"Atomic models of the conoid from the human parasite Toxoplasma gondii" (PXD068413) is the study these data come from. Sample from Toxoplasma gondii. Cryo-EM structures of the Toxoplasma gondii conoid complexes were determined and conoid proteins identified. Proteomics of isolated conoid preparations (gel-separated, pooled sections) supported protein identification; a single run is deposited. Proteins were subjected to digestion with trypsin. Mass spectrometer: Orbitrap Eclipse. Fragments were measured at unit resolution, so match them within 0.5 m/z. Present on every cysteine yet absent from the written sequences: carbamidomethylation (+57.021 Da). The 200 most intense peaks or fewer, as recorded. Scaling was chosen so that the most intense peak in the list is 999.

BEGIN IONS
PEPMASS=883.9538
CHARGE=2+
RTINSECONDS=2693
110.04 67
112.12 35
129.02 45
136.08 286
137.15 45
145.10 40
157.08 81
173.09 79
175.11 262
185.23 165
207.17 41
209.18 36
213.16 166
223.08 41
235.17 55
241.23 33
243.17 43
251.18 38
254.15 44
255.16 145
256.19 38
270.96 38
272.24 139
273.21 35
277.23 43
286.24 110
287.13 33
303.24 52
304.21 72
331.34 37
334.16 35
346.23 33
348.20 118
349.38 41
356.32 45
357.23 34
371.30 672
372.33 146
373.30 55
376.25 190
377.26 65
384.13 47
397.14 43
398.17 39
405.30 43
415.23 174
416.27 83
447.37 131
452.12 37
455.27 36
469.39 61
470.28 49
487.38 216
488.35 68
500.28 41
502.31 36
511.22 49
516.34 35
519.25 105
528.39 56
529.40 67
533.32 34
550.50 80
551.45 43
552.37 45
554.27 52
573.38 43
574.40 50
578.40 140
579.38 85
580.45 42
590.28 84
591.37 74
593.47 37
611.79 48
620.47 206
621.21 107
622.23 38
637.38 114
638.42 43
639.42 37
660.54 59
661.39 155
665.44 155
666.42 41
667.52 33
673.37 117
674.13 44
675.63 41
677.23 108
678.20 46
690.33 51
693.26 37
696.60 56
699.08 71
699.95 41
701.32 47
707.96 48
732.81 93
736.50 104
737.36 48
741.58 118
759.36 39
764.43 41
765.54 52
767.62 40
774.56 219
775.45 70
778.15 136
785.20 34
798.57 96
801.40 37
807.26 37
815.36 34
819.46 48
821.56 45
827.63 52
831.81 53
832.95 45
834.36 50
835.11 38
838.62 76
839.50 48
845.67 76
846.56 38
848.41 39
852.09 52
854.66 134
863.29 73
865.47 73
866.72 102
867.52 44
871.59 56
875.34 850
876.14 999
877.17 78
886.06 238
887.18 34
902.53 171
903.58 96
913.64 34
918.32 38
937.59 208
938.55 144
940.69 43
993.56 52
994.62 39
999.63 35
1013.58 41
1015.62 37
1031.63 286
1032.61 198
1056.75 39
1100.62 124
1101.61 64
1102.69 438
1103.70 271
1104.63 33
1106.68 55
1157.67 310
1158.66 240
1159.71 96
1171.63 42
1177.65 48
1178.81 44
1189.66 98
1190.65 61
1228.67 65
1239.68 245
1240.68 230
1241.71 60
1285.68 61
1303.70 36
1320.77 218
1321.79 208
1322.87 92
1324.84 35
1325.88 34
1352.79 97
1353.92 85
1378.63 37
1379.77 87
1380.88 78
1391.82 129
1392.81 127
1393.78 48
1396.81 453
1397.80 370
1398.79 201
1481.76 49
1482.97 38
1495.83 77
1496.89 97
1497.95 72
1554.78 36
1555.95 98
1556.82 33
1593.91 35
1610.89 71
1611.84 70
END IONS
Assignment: TAIELHAEQLAASQER [99%]
Intensity explained: 30%
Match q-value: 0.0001
Species: Toxoplasma gondii
Neutral mass: 1765.893 Da
Stretches of unproven order: T1-A2, S13-Q14
Identified fragments: 175.11 is y1+, 304.21 is y2+, 519.25 is y4+, 590.28 is y5+, 661.39 is y6+, 774.56 is y7+, 902.53 is y8+, 1031.63 is y9+, 1102.69 is y10+, 1239.68 is y11+, 620.47 is y11++, 1352.79 is y12+, 677.23 is y12++, 1481.76 is y13+, 741.58 is y13++, 173.09 is b2+, 286.24 is b3+, 415.23 is b4+, 528.39 is b5+, 665.44 is b6+, 736.50 is b7+, 865.47 is b8+, 993.56 is b9+, 1106.68 is b10+, 1177.65 is b11+, 157.08 is y1-H2O+, 502.31 is y4-NH3+, 573.38 is y5-NH3+, 1013.58 is y9-H2O+, 145.10 is a2+, 637.38 is a6+, 875.34 is p-H2O++, 666.42 is b6+ isotope, 737.36 is b7+ isotope, 775.45 is y7+ isotope, 903.58 is y8+ isotope, 994.62 is b9+ isotope, 1032.61 is y9+ isotope, 1103.70 is y10+ isotope, 1178.81 is b11+ isotope, 1240.68 is y11+ isotope, 1353.92 is y12+ isotope